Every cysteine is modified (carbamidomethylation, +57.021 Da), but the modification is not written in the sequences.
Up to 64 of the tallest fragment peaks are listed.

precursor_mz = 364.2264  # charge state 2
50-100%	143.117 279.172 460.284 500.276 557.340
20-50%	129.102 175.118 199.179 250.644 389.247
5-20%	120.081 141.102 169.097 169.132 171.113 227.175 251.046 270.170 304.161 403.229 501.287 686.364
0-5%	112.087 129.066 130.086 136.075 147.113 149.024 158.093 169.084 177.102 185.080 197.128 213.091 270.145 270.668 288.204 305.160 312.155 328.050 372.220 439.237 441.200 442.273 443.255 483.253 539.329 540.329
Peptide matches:
1) GIPATLR | 98%
Elemental formula: C32H58N10O9; Cleavages seen: 5 of 6; Protein: Vegetative catalase (katA, P26901); Position in protein: 183-189; Order not fixed by the main ion series: G1-I2
Peak labels: 279.172 y(5)²⁺, 557.340 y(5), 143.117 a(2), 460.284 y(4), 389.247 y(3), 175.118 y(1), 141.102 internal PA-CO, 169.097 internal PA, 171.113 b(2), 270.170 y(5)-H2O²⁺, 442.273 y(4)-H2O, 288.204 y(2), 270.145 internal PAT, 539.329 y(5)-H2O, 112.087 Imm-R-NH3, 158.093 y(1)-NH3, 443.255 y(4)-NH3, 372.220 y(3)-NH3

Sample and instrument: Organism: Bacillus subtilis. Experimental condition: strain: NCIB3610. Digested with trypsin. Mass spectrometer used: Q Exactive.